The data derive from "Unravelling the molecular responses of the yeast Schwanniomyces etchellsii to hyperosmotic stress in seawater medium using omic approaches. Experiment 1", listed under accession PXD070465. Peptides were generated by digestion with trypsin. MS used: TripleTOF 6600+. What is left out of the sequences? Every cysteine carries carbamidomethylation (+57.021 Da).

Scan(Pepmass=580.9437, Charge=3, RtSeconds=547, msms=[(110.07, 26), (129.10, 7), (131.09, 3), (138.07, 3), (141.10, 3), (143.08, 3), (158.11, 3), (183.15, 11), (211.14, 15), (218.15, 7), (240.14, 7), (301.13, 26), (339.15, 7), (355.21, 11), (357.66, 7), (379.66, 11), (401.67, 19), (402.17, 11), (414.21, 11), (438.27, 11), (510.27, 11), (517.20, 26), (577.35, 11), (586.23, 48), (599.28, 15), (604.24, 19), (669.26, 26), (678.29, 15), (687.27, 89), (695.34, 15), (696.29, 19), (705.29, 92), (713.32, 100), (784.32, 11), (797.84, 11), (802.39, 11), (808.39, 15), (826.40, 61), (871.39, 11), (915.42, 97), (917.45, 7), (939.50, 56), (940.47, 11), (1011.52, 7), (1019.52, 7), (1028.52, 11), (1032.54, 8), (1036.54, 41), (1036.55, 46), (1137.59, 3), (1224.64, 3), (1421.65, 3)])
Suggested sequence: HYSESTPLINEDHAK, 99%
Mods: none | Monoisotopic mass: 1739.8115 Da | Error: -1.3 ppm | Share of listed intensity explained: 76% | Measured neutral mass: 1739.809 Da | Residues the ladder does not order: S3-E4, E11-D12, A14-K15
Assignments: {"y6": 713.32, "b8": 915.42, "b6": 705.29, "b6-18": 687.27, "y7": 826.40, "y8": 939.50, "b5-18": 586.23, "y9": 1036.54, "immonium H": 110.07, "b2": 301.13, "b4": 517.20, "b7^2": 401.67, "b5": 604.24, "y6-17": 696.29, "y5": 599.28, "y7-18": 808.39, "y3": 355.21, "internal-PLIN": 438.27, "y9-17^2": 510.27, "b7-18": 784.32, "y14^2": 802.39, "b9": 1028.52, "y1-18": 129.10, "y2": 218.15, "y9-17": 1019.52, "y10": 1137.59, "y11": 1224.64}